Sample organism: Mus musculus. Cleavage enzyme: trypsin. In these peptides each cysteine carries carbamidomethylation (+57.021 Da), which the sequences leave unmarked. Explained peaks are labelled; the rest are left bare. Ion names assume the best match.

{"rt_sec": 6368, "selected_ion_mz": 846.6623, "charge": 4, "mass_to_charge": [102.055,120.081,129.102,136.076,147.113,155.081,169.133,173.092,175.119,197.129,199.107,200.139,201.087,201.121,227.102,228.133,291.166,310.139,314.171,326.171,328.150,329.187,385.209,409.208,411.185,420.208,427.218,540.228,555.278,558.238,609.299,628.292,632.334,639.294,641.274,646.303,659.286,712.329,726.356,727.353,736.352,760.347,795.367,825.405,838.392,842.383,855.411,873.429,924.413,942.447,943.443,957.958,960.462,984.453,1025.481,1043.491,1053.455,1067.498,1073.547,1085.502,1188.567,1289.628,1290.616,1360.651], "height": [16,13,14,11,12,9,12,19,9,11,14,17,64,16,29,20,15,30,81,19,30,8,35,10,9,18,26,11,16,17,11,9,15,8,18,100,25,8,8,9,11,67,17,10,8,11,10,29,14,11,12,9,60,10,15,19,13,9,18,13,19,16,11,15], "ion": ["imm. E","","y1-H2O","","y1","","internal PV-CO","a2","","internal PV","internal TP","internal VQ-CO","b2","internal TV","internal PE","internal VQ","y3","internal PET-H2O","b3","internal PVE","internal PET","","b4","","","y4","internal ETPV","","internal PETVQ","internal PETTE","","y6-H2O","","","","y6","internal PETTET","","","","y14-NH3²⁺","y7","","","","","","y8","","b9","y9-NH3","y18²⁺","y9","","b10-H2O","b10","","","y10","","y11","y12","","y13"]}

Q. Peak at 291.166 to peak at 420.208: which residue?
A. Between the peaks lies a gap of 129.042, matching glutamate (E), for which the residue mass is 129.043.

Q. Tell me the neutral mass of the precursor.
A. M = (m/z − 1.00728) × 4 = 3382.620 Da.

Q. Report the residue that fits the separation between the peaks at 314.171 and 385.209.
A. Delta = 71.038; match: alanine (A) (residue mass 71.037).

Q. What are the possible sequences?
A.
* AELAPETTETPVETPETVQATDLSLNPEEGSK (confident)

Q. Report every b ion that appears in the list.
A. b2, b3, b4, b9 and b10.

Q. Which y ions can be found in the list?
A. y1, y3, y4, y6, y7, y8, y9, y10, y11, y12, y13 and y18.

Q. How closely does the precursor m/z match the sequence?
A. By calculation the m/z is 846.6611, which means an error of +1.5 ppm.

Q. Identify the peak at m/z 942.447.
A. m/z 942.447 corresponds to b9, i.e. the first 9 residues (AELAPETTE), charge 1+.